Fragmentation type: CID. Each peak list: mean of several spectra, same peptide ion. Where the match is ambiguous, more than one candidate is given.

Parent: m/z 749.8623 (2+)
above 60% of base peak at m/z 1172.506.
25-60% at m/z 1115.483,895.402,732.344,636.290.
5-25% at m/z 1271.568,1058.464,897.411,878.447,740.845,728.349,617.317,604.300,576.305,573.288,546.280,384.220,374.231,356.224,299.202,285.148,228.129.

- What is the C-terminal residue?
  K (lysine).

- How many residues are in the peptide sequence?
  The peptide has 15 residues.

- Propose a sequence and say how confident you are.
  - GGLVGGYYDAGDNIK (0.99)

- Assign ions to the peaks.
  228.129 (b3), 356.224 (y3-H2O), 374.231 (y3), 384.220 (b5), 546.280 (y5), 576.305 (a7), 604.300 (b7), 617.317 (y6), 636.290 (y12²⁺), 732.344 (y7), 740.845 (precursor-H2O²⁺), 895.402 (y8), 1058.464 (y9), 1115.483 (y10), 1172.506 (y11), 1271.568 (y12)

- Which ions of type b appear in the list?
  b3, b5 and b7.

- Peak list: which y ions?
  y3, y5, y6, y7, y8, y9, y10, y11 and y12.

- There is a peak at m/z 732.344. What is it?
  At m/z 732.344: y7, corresponding to the last 7 residues (DAGDNIK), charge 1+.